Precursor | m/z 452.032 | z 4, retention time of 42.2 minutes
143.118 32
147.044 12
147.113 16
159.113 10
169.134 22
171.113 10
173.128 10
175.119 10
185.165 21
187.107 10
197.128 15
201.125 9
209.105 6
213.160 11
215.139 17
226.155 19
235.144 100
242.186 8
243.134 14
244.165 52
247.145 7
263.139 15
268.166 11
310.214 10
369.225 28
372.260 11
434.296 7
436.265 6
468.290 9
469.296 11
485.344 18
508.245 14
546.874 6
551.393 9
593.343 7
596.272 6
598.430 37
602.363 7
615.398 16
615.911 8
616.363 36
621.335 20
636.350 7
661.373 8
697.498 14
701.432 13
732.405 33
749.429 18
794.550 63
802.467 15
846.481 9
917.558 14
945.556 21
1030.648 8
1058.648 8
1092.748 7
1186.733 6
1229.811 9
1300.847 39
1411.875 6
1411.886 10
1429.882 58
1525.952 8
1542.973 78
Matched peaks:
- internal-GL-28, 143.118
- y_1, 147.113
- internal-PV-28, 169.134
- internal-GL, 171.113
- internal-VL-28, 185.165
- internal-PV, 197.128
- internal-AH, 209.105
- internal-VL, 213.160
- internal-LE-28, 215.139
- y_2-18, 226.155
- a_2, 235.144
- internal-LK, 242.186
- internal-LE, 243.134
- y_2, 244.165
- b_2, 263.139
- internal-PVI, 310.214
- y_3, 372.260
- internal-HGLK, 436.265
- y_4, 485.344
- y_10^2, 546.874
- internal-PVILK, 551.393
- y_5, 598.430
- y_6, 697.498
- y_7, 794.550
- y_10, 1092.748
- y_11, 1229.811
- y_12, 1300.847
- y_13-18, 1411.875
- y_13, 1429.882
- y_14-17, 1525.952
- y_14, 1542.973
Best candidate: YVLEAHGLKPVILKPK
Certainty: confident
Mods: none; Formula: C87H145N21O20; Calculated monoisotopic mass: 1804.0975 Da; Intensity explained: 64%; Cleavages seen: 12 of 15; Taxon: Homo sapiens; Neutral mass: 1804.099 Da; Stretches of unproven order: Y1-V2, G7-K9

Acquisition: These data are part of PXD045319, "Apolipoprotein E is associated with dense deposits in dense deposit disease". Source organism: Homo sapiens. Conditions of this sample: material: laser-microdissected glomeruli (FFPE kidney biopsy); clinical group: dense deposit disease. Proteins were digested with trypsin.